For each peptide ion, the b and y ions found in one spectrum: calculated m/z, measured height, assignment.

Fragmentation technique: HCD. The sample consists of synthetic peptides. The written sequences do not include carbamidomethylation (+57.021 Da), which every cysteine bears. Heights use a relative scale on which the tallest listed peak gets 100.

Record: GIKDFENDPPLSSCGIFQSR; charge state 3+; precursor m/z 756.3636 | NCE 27
171.113; 2 [b2]
175.119; 6 [y1]
262.151; 9 [y2]
390.210; 8 [y3]
414.235; 5 [b4]
434.211; 7 [y7²⁺]
460.211; 6 [b8²⁺]
477.727; 1 [y8²⁺]
508.738; 7 [b9²⁺]
521.243; 1 [y9²⁺]
537.278; 33 [y4]
557.264; 13 [b10²⁺]
561.303; 4 [b5]
613.806; 5 [b11²⁺]
626.311; 17 [y11²⁺]
650.362; 8 [y5]
657.322; 7 [b12²⁺]
674.838; 100 [y12²⁺]
690.346; 8 [b6]
707.383; 41 [y6]
804.389; 4 [b7]
809.364; 6 [b15²⁺]
865.906; 5 [b16²⁺]
867.414; 25 [y7]
919.416; 49 [b8]
954.446; 34 [y8]
1016.468; 5 [b9]
1041.478; 57 [y9]
1113.521; 2 [b10]
1154.562; 12 [y10]
1226.605; 8 [b11]
1251.615; 24 [y11]
1313.637; 4 [b12]
1348.668; 4 [y12]

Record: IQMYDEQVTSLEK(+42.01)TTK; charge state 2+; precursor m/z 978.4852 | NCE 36
147.113; 13 [y1]
242.150; 100 [b2]
248.160; 9 [y2]
349.208; 16 [y3]
373.190; 15 [b3]
519.314; 31 [y4]
648.356; 23 [y5]
761.440; 11 [y6]
848.472; 21 [y7]
949.520; 32 [y8]
1048.589; 12 [y9]
1176.647; 6 [y10]
1305.690; 2 [y11]
1420.717; 3 [y12]
1583.780; 2 [y13]

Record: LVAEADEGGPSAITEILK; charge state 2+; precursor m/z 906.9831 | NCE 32
147.113; 25 [y1]
213.160; 99 [b2]
260.197; 35 [y2]
284.197; 61 [b3]
373.281; 16 [y3]
413.239; 31 [b4]
484.277; 11 [b5]
486.292; 4 [y9²⁺]
502.324; 13 [y4]
514.803; 3 [y10²⁺]
599.304; 24 [b6]
603.371; 47 [y5]
716.455; 32 [y6]
728.346; 9 [b7]
787.492; 18 [y7]
842.389; 9 [b9]
971.577; 75 [y9]
1028.599; 47 [y10]
1085.620; 100 [y11]
1210.595; 3 [b13]
1214.663; 40 [y12]
1329.690; 46 [y13]
1400.727; 36 [y14]
1529.769; 4 [y15]
1600.807; 10 [y16]